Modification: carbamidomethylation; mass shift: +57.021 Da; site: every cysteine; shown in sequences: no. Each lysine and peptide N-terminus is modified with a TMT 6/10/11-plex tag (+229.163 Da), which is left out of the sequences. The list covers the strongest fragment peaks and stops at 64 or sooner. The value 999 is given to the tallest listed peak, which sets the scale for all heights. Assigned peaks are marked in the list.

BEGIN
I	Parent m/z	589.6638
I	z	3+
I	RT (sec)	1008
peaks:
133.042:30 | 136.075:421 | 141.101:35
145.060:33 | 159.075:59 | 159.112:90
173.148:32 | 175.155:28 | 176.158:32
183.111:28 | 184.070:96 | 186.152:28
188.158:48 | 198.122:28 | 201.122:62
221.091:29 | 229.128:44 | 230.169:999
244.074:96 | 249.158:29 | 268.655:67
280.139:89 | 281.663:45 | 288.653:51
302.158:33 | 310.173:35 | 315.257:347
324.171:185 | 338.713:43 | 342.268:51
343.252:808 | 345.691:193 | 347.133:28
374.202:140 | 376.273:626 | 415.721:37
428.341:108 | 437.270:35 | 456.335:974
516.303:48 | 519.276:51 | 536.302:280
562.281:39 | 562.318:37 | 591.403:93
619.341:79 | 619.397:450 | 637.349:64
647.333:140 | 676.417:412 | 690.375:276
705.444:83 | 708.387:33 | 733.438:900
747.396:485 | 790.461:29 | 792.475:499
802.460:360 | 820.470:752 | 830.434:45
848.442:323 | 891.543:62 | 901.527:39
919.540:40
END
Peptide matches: not identified

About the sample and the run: They suggest casein labelled with tandem mass tags (TMT) and measured in four runs, possibly as a method or standard test. Digestion was done with trypsin. Fragmentation technique: HCD.